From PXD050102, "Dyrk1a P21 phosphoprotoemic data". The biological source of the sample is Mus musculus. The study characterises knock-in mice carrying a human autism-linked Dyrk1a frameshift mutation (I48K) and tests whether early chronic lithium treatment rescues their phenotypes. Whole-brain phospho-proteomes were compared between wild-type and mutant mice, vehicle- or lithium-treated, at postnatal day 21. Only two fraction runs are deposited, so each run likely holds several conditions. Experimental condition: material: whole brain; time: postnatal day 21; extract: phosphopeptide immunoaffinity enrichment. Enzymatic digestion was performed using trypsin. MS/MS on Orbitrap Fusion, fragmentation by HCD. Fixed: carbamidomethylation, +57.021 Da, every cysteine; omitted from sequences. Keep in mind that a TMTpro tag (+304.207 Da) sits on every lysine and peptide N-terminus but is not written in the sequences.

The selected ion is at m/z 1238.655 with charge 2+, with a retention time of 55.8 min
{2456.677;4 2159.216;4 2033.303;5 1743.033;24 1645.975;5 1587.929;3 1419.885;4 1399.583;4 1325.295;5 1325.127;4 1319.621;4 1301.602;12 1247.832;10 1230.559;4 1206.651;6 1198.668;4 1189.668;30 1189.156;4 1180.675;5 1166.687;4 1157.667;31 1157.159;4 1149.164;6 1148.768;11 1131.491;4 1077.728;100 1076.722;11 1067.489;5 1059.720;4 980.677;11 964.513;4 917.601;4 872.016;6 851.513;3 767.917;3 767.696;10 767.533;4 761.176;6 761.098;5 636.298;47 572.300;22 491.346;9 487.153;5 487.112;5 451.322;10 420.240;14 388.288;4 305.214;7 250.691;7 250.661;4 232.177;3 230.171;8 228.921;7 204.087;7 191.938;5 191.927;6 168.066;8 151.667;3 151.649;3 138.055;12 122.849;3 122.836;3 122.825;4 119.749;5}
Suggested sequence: DM[Oxidation]S[Phospho]PPEGDVAPPKK
Chance of being right: 99%
Bond coverage: 9 of 13
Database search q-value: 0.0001
Source protein: Capping protein inhibiting regulator of actin like (Cracdl, E9Q3M9)
Protein's organism: Mus musculus
Order taken from the database: M2-S3, P5-E6, G7-D8, P12-K13
Marked peaks: 1077.728 [y4+], 636.298 [b3-H3PO4+], 1189.668 [precursor-H3PO4++], 1743.033 [y11+], 420.240 [b1+], 1301.602 [b10-H3PO4+], 1148.768 [y5+], 980.677 [y3+], 451.322 [y1+], 1247.832 [y6+], 305.214 [whole tag], 1206.651 [precursor-CH4SO++], 872.016 [y11++], 1645.975 [y10+], 1399.583 [b10+], 1419.885 [y8+], 1230.559 [b9-H3PO4+], 1059.720 [y4-H2O+], 1131.491 [b8-H3PO4+], 964.513 [b13-H3PO4++]